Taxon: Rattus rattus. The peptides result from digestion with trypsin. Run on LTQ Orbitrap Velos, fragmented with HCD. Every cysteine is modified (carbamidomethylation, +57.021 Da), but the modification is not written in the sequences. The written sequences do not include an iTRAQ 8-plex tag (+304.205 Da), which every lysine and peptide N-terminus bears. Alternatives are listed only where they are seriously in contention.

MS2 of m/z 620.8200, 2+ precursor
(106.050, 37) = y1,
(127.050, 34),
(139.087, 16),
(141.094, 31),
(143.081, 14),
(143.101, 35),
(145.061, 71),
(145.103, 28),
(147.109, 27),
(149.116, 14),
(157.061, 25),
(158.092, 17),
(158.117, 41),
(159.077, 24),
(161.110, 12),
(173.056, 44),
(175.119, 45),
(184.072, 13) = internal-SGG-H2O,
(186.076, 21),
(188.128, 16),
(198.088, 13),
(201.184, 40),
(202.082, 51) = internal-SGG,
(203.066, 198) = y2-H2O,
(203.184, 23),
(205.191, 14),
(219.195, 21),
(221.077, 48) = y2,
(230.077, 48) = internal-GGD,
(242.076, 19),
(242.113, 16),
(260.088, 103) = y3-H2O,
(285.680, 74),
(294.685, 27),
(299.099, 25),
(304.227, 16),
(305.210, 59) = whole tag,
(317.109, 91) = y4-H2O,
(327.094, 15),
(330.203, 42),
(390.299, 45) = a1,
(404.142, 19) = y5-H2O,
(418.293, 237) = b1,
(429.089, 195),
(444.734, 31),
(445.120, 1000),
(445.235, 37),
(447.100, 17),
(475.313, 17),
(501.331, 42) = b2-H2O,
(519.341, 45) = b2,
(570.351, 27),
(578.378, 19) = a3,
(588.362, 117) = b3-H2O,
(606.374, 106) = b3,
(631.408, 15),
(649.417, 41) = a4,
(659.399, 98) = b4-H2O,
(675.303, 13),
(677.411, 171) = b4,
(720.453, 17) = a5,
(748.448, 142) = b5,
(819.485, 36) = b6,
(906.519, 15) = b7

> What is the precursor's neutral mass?
Result 1239.625 Da; calc: (m/z − 1.00728) × 2.

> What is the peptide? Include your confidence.
ITSAAASGGDS (prob. 99%)

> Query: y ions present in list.
y1 and y2.

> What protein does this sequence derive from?
GRAM domain containing 4 (Gramd4, A0ABK0L2H7, Rattus norvegicus), residues 682 to 692 (other genes whose proteins hold it: 1).